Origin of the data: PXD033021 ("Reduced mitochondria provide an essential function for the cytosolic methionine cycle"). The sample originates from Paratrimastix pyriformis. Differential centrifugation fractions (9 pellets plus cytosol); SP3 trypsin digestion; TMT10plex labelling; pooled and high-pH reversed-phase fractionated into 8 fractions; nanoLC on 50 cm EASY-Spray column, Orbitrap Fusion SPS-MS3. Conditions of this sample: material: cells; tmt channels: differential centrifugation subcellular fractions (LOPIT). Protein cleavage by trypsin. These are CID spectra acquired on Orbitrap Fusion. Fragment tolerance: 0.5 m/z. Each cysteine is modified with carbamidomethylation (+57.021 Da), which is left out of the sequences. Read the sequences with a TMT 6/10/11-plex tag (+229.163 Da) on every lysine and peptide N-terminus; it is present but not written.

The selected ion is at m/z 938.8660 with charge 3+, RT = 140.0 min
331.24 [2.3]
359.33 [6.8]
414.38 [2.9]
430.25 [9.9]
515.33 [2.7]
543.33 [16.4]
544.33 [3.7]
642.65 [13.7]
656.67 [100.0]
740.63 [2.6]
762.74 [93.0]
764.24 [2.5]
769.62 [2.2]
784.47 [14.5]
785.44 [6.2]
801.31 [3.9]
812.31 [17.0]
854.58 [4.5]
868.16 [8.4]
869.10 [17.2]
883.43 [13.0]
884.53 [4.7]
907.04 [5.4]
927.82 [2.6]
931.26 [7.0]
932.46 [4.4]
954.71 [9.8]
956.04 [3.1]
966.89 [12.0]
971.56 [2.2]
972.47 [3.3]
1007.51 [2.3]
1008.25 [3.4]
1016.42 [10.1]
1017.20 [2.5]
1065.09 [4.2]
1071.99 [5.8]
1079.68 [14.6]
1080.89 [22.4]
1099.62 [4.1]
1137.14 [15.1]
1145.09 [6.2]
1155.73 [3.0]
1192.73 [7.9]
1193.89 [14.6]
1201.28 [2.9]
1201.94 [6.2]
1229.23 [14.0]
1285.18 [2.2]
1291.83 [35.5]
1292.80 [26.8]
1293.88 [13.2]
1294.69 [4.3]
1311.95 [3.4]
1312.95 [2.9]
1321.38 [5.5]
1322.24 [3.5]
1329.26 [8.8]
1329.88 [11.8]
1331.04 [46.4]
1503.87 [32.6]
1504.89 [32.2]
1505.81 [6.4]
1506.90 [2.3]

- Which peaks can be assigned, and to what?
  331.24: a1 | 359.33: b1 | 414.38: y4 | 430.25: b2 | 515.33: a3 | 543.33: b3 | 544.33: b3 M+1 | 656.67: b4 or b8^2+ | 762.74: b10^2+ | 784.47: b5 or y7-NH3 | 812.31: b11^2+ | 883.43: b6 | 884.53: b6 M+1 | 931.26: y14^2+ | 954.71: b7 | 966.89: y15^2+ | 1016.42: y16^2+ | 1079.68: y9 | 1192.73: y10 | 1201.28: b17^2+ | 1291.83: y11 | 1292.80: y11 M+1 | 1311.95: b8 | 1312.95: b8 M+1 | 1503.87: y13 | 1504.89: y13 M+1

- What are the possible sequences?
  EALLQVAKPDVIFMNCLPAAR
Match confidence: 99%